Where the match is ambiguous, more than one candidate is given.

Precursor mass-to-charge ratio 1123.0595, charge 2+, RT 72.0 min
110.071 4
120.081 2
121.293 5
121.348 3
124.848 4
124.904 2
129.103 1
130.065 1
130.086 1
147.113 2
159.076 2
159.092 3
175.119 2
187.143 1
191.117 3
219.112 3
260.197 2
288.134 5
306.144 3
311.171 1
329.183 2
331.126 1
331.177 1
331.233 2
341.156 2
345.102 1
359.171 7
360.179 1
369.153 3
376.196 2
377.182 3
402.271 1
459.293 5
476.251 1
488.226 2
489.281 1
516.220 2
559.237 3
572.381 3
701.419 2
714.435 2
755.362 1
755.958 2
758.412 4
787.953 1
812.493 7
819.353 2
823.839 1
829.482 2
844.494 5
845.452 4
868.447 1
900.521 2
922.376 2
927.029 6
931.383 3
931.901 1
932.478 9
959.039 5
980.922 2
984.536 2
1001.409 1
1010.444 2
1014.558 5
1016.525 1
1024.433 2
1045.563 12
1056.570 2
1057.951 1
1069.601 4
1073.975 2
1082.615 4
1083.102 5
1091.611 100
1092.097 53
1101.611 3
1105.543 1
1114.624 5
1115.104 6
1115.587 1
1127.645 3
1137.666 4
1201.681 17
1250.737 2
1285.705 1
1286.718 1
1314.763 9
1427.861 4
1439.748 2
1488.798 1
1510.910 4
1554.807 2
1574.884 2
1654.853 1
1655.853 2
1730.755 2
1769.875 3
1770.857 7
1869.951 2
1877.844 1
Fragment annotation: 147.113 y1 +K | 260.197 y2 +L | 331.233 y3 +A | 402.271 y4 +A | 459.293 y5 +G | 572.381 y6 +L | 701.419 y7 +E | 829.482 y8 +Q | 900.521 y9 +A | 1014.558 y10 +N | 1127.645 y11 +I | 1285.705 y13 +GT | 1654.853 y17 | 1769.875 y18 +D | 219.112 b2 +AF | 306.144 b3 +S | 377.182 b4 +A | 476.251 b5 +V | 129.103 y1-H2O | 130.086 y1-NH3 | 1439.748 y15-NH3 | 288.134 b3-H2O | 359.171 b4-H2O | 191.117 a2 | 120.081 immonium F | 1286.718 y13 13C | 1655.853 y17 13C
Shortlist:
  AFSAVDTD(-h2o)GNGTINAQELGAALK [20%]
  AFSAVDT(-h2o)DGNGTINAQELGAALK [10%]
  AFSAVD(-h2o)TDGNGTINAQELGAALK [10%]
  something unlisted [60%]

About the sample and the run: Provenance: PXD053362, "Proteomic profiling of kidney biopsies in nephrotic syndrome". The sample originates from Homo sapiens. Kidney biopsies from children and adults with idiopathic nephrotic syndrome, classified as minimal change disease or focal segmental glomerulosclerosis across three age groups, were laser-microdissected into glomeruli and tubulointerstitium and analysed by label-free proteomics. The aim was to find proteomic patterns related to histological pattern and age. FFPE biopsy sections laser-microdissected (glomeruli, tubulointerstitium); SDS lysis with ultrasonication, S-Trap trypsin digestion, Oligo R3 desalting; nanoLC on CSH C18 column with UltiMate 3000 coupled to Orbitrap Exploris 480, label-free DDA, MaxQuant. The sample: material: laser-microdissected kidney biopsy tissue (FFPE); clinical group: idiopathic nephrotic syndrome. Peptides were produced with trypsin as the protease. Instrument: Orbitrap Exploris 480; fragmentation: HCD.